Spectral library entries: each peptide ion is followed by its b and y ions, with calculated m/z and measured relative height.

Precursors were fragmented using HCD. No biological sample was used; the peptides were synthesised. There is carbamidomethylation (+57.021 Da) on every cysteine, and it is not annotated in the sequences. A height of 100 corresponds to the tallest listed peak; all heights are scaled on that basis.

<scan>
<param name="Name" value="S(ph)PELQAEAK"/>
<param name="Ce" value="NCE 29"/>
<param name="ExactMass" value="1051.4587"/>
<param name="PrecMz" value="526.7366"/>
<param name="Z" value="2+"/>
<Mz>659.372 443.237 218.150 546.288 788.415 418.230 147.113 885.468 394.101 347.193 265.058 330.190</Mz>
<int>100 60 33 29 29 21 17 12 8 6 5 2</int>
<ann>"y6" "y8(2+)" "y2" "y5" "y7" "y4" "y1" "y8" "b3" "y3" "b2" "y6(2+)"</ann>
</scan>

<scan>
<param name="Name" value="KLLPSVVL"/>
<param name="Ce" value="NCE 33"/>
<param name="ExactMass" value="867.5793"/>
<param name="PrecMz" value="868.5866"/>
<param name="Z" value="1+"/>
<Mz>514.324 638.424 737.492 355.270 627.408 539.355 231.170 242.186 330.239 452.323 417.271</Mz>
<int>100 56 44 29 23 8 6 4 4 4 2</int>
<ann>"y5" "b6" "b7" "b3" "y6" "b5" "y2" "b2" "y3" "b4" "y4"</ann>
</scan>

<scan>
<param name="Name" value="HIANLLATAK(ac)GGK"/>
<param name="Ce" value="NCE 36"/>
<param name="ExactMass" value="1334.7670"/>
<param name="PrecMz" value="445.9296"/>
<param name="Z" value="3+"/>
<Mz>549.314 436.230 674.383 251.150 261.156 431.261 603.346 502.298 322.187 147.113 204.134 662.398 787.467</Mz>
<int>100 96 56 53 52 49 36 33 12 10 9 9 4</int>
<ann>"b5" "b4" "y7" "b2" "y3" "y4" "y6" "y5" "b3" "y1" "y2" "b6" "y8"</ann>
</scan>

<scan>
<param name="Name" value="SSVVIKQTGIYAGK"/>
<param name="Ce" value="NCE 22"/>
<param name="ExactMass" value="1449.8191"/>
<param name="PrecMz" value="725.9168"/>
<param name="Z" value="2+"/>
<Mz>965.541 373.208 1078.625 837.446 486.292 589.351 204.134 274.140 438.235 275.171 709.388 1013.599 539.816 638.885 742.446 1177.694 608.340 1176.662 1247.699 483.274 1304.721 147.113 843.493 614.387</Mz>
<int>100 98 78 68 61 55 49 49 49 43 41 33 31 31 27 27 26 24 20 16 15 14 10 8</int>
<ann>"y9" "b4" "y10" "y8" "b5" "y11(2+)" "y2" "b3" "y4" "y3" "y7" "b10" "y10(2+)" "y12(2+)" "b7" "y11" "y6" "b11" "b12" "y9(2+)" "b13" "y1" "b8" "b6"</ann>
</scan>

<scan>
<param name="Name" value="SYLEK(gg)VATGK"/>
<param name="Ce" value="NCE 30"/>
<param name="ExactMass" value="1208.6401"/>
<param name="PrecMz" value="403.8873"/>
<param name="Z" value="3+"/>
<Mz>376.219 251.103 305.182 475.287 204.134 717.425 147.113 846.468 480.280 359.216 364.187 493.229 735.367 188.613</Mz>
<int>100 72 65 60 56 37 26 26 20 13 12 5 5 2</int>
<ann>"y4" "b2" "y3" "y5" "y2" "y6" "y1" "y7" "y8(2+)" "y6(2+)" "b3" "b4" "b5" "y4(2+)"</ann>
</scan>

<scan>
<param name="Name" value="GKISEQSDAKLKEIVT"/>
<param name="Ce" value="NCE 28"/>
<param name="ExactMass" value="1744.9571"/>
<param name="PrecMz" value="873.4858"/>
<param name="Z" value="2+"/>
<Mz>813.957 764.422 186.124 707.880 299.208 643.341 845.400 515.282 1157.616 386.240 780.928 1044.532 1447.764 219.134 589.356 724.386 901.572 1103.631 1231.689 1285.711 730.373 916.437 1414.754 702.440 830.535 1016.599 1360.732 461.261</Mz>
<int>100 66 31 24 18 12 10 9 8 7 7 7 7 6 6 5 5 5 5 5 3 3 3 2 2 2 2 1</int>
<ann>"b15(2+)" "b14(2+)" "b2" "b13(2+)" "b3" "b6" "b8" "b5" "b11" "b4" "y14(2+)" "b10" "y13" "y2" "y5" "y13(2+)" "y8" "y10" "y11" "b12" "b7" "b9" "b13" "y6" "y7" "y9" "y12" "y4"</ann>
</scan>

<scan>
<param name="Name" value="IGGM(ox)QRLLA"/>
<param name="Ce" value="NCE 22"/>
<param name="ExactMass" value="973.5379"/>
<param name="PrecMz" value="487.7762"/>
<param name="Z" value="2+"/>
<Mz>443.252 386.710 861.461 772.413 203.139 431.234 804.440 171.113 402.723 600.383 659.329 330.168 375.170 472.324 228.134 316.223 374.213 747.418</Mz>
<int>100 47 37 24 15 11 11 10 10 7 6 4 4 4 3 2 2 2</int>
<ann>"b8(2+)" "b7(2+)" "y8" "b7" "y2" "y8(2+)" "y7" "b2" "y7(2+)" "y5" "b6" "b6(2+)" "b4" "y4" "b3" "y3" "y6(2+)" "y6"</ann>
</scan>

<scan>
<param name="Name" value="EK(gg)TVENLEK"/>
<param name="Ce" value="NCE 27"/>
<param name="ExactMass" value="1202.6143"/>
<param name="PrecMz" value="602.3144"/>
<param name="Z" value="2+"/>
<Mz>832.441 632.325 731.393 147.113 503.282 372.188 276.155 537.793 928.473 389.239 1057.516</Mz>
<int>100 31 24 23 19 17 15 10 7 6 4</int>
<ann>"y7" "y5" "y6" "y1" "y4" "b2" "y2" "y8(2+)" "b7" "y3" "b8"</ann>
</scan>